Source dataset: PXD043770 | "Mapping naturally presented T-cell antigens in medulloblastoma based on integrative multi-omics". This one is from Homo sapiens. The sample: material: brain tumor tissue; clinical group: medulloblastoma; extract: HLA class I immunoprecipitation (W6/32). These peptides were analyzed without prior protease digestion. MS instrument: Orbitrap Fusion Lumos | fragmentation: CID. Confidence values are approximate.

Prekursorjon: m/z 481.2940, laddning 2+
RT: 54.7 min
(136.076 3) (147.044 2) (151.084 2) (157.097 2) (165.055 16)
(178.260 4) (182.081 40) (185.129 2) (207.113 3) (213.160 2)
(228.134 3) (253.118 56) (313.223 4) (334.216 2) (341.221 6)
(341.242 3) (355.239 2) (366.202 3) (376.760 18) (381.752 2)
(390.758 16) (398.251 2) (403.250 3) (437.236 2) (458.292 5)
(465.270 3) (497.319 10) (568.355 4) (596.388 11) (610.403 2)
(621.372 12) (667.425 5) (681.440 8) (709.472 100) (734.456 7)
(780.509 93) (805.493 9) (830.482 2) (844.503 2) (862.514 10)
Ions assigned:
- y1, 182.08
- y2, 253.12
- y3, 366.20
- y4, 465.27
- y5, 621.37
- y6, 734.46
- y7, 805.49
- y7²⁺, 403.25
- y8, 862.51
- b2, 157.10
- b3, 228.13
- b4, 341.22
- b5, 497.32
- b6, 596.39
- b7, 709.47
- b7²⁺, 355.24
- b8, 780.51
- b8²⁺, 390.76
- b8-H2O²⁺, 381.75
- a4, 313.22
- int AL, 185.13
- int VL, 213.16
- int GALR, 398.25
- Y immonium, 136.08
Peptide: VGALRVLAY
Est. probability: 0.99
Modified residues: none
Monoisotopic mass: 960.5757 Da
Mass error: -2.3 ppm
Intensity explained: 83%
Bond coverage: 8 of 8
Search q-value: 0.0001
Protein: Monocyte differentiation antigen CD14 (CD14, P08571)
Protein positions: 107-115
Species: Homo sapiens
Measured neutral mass: 960.573 Da